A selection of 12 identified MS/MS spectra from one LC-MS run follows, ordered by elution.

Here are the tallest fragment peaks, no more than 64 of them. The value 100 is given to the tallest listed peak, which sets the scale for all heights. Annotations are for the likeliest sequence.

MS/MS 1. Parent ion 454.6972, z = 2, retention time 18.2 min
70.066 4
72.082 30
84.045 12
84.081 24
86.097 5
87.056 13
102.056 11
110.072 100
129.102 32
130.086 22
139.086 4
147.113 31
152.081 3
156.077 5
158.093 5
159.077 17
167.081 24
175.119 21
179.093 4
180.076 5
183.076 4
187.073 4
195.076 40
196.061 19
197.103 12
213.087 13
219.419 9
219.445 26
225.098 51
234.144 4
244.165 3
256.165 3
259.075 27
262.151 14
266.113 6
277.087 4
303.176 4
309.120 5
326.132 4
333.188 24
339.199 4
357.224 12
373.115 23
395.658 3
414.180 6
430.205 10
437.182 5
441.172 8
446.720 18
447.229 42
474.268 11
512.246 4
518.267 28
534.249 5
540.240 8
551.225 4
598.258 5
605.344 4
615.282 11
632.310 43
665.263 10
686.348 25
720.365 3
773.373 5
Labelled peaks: y1 +R = 175.119; y2 +S = 262.151; y3 +A = 333.188; y4 +N = 447.229; y5 +A = 518.267; y6 +N = 632.310; b2 +EM(+15.99) = 277.087; y1-NH3 = 158.093; y4-NH3 = 430.205; y6-NH3 = 615.282; b2-CH4SO = 213.087; b2-H2O = 259.075; b3-H2O = 373.115; a1 = 102.056; imm(E-H2O) = 84.045; imm(N) = 87.056
Suggested sequence: EM(+15.99)NANASR [near certain, 99%]
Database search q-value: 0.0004
Protein's organism: Drosophila melanogaster

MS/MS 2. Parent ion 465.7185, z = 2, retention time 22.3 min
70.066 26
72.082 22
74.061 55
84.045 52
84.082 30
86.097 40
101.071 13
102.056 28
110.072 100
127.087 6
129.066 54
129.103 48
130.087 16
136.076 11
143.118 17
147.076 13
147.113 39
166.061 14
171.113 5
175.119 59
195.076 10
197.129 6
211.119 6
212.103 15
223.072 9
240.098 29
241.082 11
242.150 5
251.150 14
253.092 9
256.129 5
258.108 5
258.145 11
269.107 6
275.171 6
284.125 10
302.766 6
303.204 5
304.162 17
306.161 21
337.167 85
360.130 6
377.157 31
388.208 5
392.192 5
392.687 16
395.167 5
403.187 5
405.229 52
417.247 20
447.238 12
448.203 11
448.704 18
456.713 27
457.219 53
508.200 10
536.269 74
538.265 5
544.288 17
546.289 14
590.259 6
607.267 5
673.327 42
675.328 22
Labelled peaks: y1 +R = 175.119; y2 +M = 306.161; y3 +V = 405.229; y4 +M = 536.269; y5 +H = 673.327; y5 2+ = 337.167; b2 +EQ = 258.108; b3 +H = 395.167; y6-NH3 2+ = 392.687; b2-H2O = 240.098; b2-NH3 = 241.082; b3-H2O = 377.157; b4-H2O = 508.200; b5-H2O = 607.267; a1 = 102.056; precursor-H2O 2+ = 456.713; int HM = 269.107; imm(V) = 72.082; imm(E-H2O) = 84.045; imm(Q) = 101.071; imm(H) = 110.072
Suggested sequence: EQHMVMR [near certain, 99%]
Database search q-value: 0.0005

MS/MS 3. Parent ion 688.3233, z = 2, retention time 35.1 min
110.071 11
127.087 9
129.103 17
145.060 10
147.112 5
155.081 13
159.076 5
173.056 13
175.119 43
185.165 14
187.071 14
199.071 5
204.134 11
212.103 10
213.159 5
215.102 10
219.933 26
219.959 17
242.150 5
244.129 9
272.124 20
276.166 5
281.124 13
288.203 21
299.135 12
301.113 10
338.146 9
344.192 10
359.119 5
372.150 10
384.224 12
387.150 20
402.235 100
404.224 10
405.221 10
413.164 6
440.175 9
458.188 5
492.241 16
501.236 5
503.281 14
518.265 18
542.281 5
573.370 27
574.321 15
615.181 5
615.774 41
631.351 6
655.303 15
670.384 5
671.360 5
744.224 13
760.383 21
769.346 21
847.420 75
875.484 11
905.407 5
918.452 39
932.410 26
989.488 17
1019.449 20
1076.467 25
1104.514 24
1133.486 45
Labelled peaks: y1 +K = 147.112; y2 +G = 204.134; y4 +PT = 402.235; y5 +T = 503.281; y6 +A = 574.321; y8 +AD = 760.383; y9 +S = 847.420; y10 +A = 918.452; y11 +A = 989.488; y12 +D = 1104.514; b2 +DG = 173.056; b3 +V = 272.124; b4 +D = 387.150; b5 +A = 458.188; y1-H2O = 129.103; y4-H2O = 384.224; b5-H2O = 440.175; a2 = 145.060; a3 = 244.129
Suggested sequence: DGVDAASADATPTGK [near certain, 99%]
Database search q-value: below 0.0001
Protein's organism: Drosophila melanogaster

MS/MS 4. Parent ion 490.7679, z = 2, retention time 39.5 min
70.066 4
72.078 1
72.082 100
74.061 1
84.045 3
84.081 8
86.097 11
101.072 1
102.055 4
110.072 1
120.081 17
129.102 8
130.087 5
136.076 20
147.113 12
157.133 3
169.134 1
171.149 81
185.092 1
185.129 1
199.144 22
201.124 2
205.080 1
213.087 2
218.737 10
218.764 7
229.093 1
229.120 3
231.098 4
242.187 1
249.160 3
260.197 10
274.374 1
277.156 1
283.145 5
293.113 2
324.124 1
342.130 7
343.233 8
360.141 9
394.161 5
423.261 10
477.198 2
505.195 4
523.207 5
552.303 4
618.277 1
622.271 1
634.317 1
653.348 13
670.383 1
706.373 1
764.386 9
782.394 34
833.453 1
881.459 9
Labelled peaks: y1 +K = 147.113; y2 +L = 260.197; y3 +Y = 423.261; y4 +E = 552.303; y5 +T = 653.348; y6 +E = 782.394; y7 +V = 881.459; b2 +VV = 199.144; y1-H2O = 129.102; y1-NH3 = 130.087; y2-H2O = 242.187; y6-H2O = 764.386; a2 = 171.149; int VE-CO = 201.124; int ET-H2O = 213.087; int VE = 229.120; int ET = 231.098; int YL-CO = 249.160; int YL = 277.156; int EY = 293.113; int ETE-H2O = 342.130; int ETE = 360.141; int TEY = 394.161; int ETEY = 523.207; imm(V) = 72.082; imm(T) = 74.061; imm(E-H2O) = 84.045; imm(K-NH3) = 84.081; imm(L/I) = 86.097; imm(E) = 102.055; imm(Y) = 136.076
Suggested sequence: VVETEYLK [near certain, 99%]
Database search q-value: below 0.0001
Protein's organism: Drosophila melanogaster

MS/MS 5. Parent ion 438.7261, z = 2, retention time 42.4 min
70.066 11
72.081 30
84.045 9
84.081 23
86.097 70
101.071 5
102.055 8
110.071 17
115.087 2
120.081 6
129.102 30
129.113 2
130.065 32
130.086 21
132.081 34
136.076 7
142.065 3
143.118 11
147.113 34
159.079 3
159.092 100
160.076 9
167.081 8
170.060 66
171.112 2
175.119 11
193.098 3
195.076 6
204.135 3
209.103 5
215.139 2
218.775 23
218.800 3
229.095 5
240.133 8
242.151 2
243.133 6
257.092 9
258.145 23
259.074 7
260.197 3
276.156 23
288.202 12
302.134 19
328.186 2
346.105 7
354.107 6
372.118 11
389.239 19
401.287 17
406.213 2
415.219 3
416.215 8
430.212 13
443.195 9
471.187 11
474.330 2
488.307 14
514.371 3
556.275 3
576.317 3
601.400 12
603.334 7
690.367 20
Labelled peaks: y1 +K = 147.113; y2 +E = 276.156; y3 +L = 389.239; y4 +V = 488.307; y5 +D = 603.334; y6 +S = 690.367; y1-H2O = 129.102; y1-NH3 = 130.086; y2-H2O = 258.145; precursor-NH3 2+ = 430.212; int LE-CO = 215.139; int LE = 243.133; int SDV = 302.134; int DVL = 328.186; int SDVL = 415.219; imm(V) = 72.081; imm(E-H2O) = 84.045; imm(K-NH3) = 84.081; imm(L/I) = 86.097; imm(E) = 102.055; imm(W) = 159.092
Suggested sequence: WSDVLEK [near certain, 99%]
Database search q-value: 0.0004
Protein's organism: Drosophila melanogaster

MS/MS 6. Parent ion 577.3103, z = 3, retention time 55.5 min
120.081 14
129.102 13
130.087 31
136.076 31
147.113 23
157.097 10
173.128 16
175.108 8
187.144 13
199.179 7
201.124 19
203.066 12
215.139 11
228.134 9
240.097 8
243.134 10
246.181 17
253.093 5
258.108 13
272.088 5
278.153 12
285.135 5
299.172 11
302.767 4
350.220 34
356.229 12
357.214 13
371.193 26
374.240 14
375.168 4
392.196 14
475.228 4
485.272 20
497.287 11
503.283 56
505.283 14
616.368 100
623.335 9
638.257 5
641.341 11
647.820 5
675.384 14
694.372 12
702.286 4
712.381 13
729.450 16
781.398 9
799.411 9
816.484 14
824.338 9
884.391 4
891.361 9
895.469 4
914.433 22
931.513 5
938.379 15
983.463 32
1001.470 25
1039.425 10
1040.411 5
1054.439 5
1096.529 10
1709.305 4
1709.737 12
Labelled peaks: y1 +K = 147.113; y2 +V = 246.181; y3 +Q = 374.240; y4 +E = 503.283; y5 +I = 616.368; y6 +L = 729.450; y7 +S = 816.484; y8 +D = 931.513; b3 +VLH = 350.220; b4 +F = 497.287; b6 +GS = 641.341; b7 +A = 712.381; b8 +S = 799.411; b9 +D = 914.433; b10 +S = 1001.470; y1-H2O = 129.102; y1-NH3 = 130.087; y3-H2O = 356.229; y3-NH3 = 357.214; y4-H2O = 485.272; b6-H2O = 623.335; b7-H2O = 694.372; b8-H2O = 781.398; b10-H2O = 983.463; int SL-CO = 173.128; int SL = 201.124; int SD = 203.066; int IE-CO = 215.139; int QV = 228.134; int EQ-H2O = 240.097; int IE = 243.134; int EQ = 258.108; int HF = 285.135; int IEQ = 371.193; imm(F) = 120.081
Suggested sequence: VLHFGSASDSLIEQVK [near certain, 99%]
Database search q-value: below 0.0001
Apparently also in the isolation window: TTTMHDFGYVALNMK/3 at m/z 576.94, with y2 = 278.153; y3 = 392.196; y4 = 505.283; y6 = 675.384; b8 = 891.361; y8 = 895.469

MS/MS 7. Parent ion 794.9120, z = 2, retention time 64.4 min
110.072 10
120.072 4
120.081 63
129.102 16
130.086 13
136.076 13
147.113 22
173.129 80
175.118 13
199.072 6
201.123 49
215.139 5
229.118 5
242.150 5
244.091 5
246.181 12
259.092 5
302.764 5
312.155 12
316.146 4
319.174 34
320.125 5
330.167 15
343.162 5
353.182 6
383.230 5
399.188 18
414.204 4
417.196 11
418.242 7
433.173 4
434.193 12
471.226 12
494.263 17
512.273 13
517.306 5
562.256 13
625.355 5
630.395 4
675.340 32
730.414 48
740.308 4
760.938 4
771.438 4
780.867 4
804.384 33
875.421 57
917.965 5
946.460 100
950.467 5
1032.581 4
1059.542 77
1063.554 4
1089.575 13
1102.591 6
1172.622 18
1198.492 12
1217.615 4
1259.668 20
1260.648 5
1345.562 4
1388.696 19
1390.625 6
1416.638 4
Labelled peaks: y1 +R = 175.118; y3 +SG = 319.174; y4 +D = 434.193; y5 +Q = 562.256; y6 +I = 675.340; y7 +E = 804.384; y8 +A = 875.421; y9 +A = 946.460; y10 +L = 1059.542; y11 +L = 1172.622; y12 +S = 1259.668; y13 +E = 1388.696; b2 +TV = 201.123; b3 +E = 330.167; b4 +S = 417.196; b3-H2O = 312.155; b4-H2O = 399.188; b5-H2O = 512.273; b6-H2O = 625.355; a2 = 173.129; int VE = 229.118; int IQ = 242.150; int QD = 244.091
Suggested sequence: TVESLLAAEIQDSGR [near certain, 99%]
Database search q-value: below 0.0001
Protein's organism: Drosophila melanogaster

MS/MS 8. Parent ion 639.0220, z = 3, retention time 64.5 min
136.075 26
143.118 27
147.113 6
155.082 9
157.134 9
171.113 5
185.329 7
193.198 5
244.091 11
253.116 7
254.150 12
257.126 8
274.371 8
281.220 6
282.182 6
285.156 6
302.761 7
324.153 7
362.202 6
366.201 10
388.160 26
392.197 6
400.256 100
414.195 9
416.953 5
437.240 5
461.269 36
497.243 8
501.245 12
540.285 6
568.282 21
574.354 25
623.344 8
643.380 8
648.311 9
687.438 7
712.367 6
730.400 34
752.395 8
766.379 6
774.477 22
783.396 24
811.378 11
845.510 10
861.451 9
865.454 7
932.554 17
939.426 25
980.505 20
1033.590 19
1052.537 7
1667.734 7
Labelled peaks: y1 +K = 147.113; y3 +QS = 362.202; y4 +V = 461.269; y5 +I = 574.354; y6 +L = 687.438; y7 +S = 774.477; y8 +A = 845.510; y9 +S = 932.554; y10 +T = 1033.590; b2 +AV = 171.113; b3 +N = 285.156; b4 +E = 414.195; b7 +LGQ = 712.367; b8 +A = 783.396; b8-NH3 = 766.379; b9-NH3 = 865.454; b11-H2O = 1052.537; a2 = 143.118; int GQA = 257.126
Suggested sequence: AVNELGQAVTSASLIVQSK [near certain, 99%]
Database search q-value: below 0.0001
Protein's organism: Drosophila melanogaster
Apparently also in the isolation window: SYHIFYQIMSGSVPGVK/3 at m/z 638.33, with b3 = 388.160; y4 = 400.256; b4 = 501.245; y7 = 643.380; b5 = 648.311; b6 = 811.378; y9 = 861.451

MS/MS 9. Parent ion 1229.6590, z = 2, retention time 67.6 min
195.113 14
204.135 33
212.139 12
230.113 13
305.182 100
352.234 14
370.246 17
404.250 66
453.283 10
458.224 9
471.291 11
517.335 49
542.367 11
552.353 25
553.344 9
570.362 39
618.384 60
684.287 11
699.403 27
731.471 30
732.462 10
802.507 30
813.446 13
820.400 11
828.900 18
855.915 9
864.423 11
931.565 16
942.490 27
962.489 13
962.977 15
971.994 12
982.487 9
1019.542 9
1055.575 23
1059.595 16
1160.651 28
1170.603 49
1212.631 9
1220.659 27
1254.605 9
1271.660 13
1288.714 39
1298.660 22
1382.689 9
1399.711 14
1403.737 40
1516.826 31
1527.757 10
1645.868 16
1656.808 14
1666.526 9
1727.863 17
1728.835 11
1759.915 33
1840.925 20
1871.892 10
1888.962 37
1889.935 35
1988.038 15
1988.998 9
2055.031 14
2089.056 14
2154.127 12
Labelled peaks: y2 +GK = 204.135; y3 +T = 305.182; y4 +V = 404.250; y5 +L = 517.335; y6 +T = 618.384; y7 +L = 731.471; y8 +A = 802.507; y10 +QE = 1059.595; y11 +T = 1160.651; y12 +Q = 1288.714; y13 +D = 1403.737; y14 +L = 1516.826; y15 +E = 1645.868; y16 +N = 1759.915; y17 +E = 1888.962; y18 +V = 1988.038; y19 +T = 2089.056; b3 +KIQ = 370.246; b4 +T = 471.291; b5 +V = 570.362; b6 +E = 699.403; b7 +N = 813.446; b8 +E = 942.490; b9 +L = 1055.575; b10 +D = 1170.603; b11 +Q = 1298.660; b12 +T = 1399.711; b13 +Q = 1527.757; b14 +E = 1656.808; b14 2+ = 828.900; b15 +A = 1727.863; b15 2+ = 864.423; b16 +L = 1840.925; b19 +TLV = 2154.127; b3-H2O = 352.234; b4-H2O = 453.283; b5-H2O = 552.353; b12-NH3 = 1382.689; b14-NH3 2+ = 820.400; b15-NH3 2+ = 855.915; b17-H2O 2+ = 962.489; b17-NH3 2+ = 962.977; a5 = 542.367; precursor-H2O 2+ = 1220.659; int QT = 230.113; int QTVE = 458.224
Suggested sequence: KIQTVENELDQTQEALTLVTGK [near certain, 99%]
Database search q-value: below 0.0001

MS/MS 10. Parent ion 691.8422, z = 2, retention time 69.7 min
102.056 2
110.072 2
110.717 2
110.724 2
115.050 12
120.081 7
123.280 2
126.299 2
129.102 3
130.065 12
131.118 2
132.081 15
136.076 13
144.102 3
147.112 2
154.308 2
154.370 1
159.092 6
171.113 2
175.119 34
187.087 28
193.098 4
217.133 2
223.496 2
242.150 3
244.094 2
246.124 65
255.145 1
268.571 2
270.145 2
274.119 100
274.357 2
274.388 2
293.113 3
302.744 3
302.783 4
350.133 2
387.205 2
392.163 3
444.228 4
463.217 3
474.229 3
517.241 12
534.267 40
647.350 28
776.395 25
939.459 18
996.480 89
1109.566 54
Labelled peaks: y1 +R = 175.119; y4 +PFD = 534.267; y5 +L = 647.350; y6 +E = 776.395; y7 +Y = 939.459; y8 +G = 996.480; y9 +L = 1109.566; b2 +SW = 274.119; b3 +L = 387.205; b4 +G = 444.228; y4-NH3 = 517.241; a2 = 246.124; int LG = 171.113; int YE = 293.113; int GYE = 350.133; int LGYE = 463.217; imm(E) = 102.056; imm(F) = 120.081; imm(Y) = 136.076; imm(W) = 159.092
Suggested sequence: SWLGYELPFDR [near certain, 99%]
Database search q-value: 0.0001
Protein's organism: Drosophila melanogaster

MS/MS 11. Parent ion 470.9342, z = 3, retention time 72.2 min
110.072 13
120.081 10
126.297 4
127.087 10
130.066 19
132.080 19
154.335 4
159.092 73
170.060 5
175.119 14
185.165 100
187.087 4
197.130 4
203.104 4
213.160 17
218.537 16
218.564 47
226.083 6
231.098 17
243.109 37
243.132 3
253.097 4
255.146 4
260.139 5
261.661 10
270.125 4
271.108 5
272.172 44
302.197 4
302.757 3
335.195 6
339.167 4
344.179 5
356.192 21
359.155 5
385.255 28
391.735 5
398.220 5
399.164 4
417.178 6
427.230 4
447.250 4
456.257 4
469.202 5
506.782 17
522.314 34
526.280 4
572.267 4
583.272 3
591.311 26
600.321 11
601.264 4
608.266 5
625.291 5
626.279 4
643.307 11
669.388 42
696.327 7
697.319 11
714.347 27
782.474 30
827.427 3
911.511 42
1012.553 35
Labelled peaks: y1 +R = 175.119; y2 +P = 272.172; y3 +L = 385.255; y4 +H = 522.314; y4 2+ = 261.661; y5 +F = 669.388; y5 2+ = 335.195; y6 +L = 782.474; y6 2+ = 391.735; y7 +E = 911.511; y7 2+ = 456.257; y8 +T = 1012.553; y8 2+ = 506.782; b2 +LV = 213.160; y2-NH3 = 255.146; y7-H2O 2+ = 447.250; y9-NH3 2+ = 591.311; a2 = 185.165; int TE-CO = 203.104; int TE = 231.098; int EL = 243.132; int TEL = 344.179; int LFH = 398.220; int WTE-H2O = 399.164; int WTE = 417.178; imm(H) = 110.072; imm(F) = 120.081; imm(W) = 159.092
Suggested sequence: LVWTELFHLPR [near certain, 99%]
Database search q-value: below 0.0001

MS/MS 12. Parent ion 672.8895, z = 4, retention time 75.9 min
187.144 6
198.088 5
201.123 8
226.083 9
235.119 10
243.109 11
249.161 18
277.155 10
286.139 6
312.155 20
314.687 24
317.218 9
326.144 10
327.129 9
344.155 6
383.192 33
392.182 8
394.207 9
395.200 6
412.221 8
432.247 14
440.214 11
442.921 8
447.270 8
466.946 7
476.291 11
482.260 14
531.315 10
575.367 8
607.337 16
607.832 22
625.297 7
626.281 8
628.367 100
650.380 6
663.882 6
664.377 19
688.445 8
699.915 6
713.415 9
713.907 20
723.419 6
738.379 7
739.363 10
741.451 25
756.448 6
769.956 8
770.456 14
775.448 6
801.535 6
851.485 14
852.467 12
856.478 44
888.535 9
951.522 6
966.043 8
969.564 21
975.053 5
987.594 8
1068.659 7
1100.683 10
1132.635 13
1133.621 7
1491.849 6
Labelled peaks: y3 +AVK = 317.218; y4 +D = 432.247; y5 +V = 531.315; y6 +P = 628.367; y6 2+ = 314.687; y7 +L = 741.451; y8 +D = 856.478; y9 +L = 969.564; y10 +Y = 1132.635; b2 +QN = 243.109; b3 +T = 344.155; b2-NH3 = 226.083; b3-H2O = 326.144; b3-NH3 = 327.129; b4-NH3 = 440.214; b6-H2O = 625.297; b6-NH3 = 626.281; b7-H2O = 738.379; b7-NH3 = 739.363; b11-H2O 2+ = 607.337; b11-NH3 2+ = 607.832; b12-H2O 2+ = 663.882; b12-NH3 2+ = 664.377; b13-H2O 2+ = 713.415; b13-NH3 2+ = 713.907; b14-H2O 2+ = 769.956; b14-NH3 2+ = 770.456; b15-H2O 2+ = 851.485; b17-NH3 2+ = 966.043; int PH = 235.119; int IY-CO = 249.161; int IY = 277.155; int VDA = 286.139; int PVD = 312.155; int PVDA = 383.192; int YLD = 392.182; int PHLV = 447.270; int PVDAV = 482.260; int PHLVIY = 723.419
Suggested sequence: QNTIGELLKPHLVIYLDLPVDAVK [very likely, 90%]
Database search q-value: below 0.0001
Protein's organism: Drosophila melanogaster

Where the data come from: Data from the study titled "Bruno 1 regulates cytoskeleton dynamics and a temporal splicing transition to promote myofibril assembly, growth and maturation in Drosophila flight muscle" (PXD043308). Sampled organism(s): Drosophila melanogaster. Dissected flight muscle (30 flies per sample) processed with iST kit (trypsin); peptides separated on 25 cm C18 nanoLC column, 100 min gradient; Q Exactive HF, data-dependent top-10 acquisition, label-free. Recorded for this sample: material: flight muscle. Proteolysis was carried out with trypsin. Precursors were fragmented using HCD; instrument: Q Exactive HF.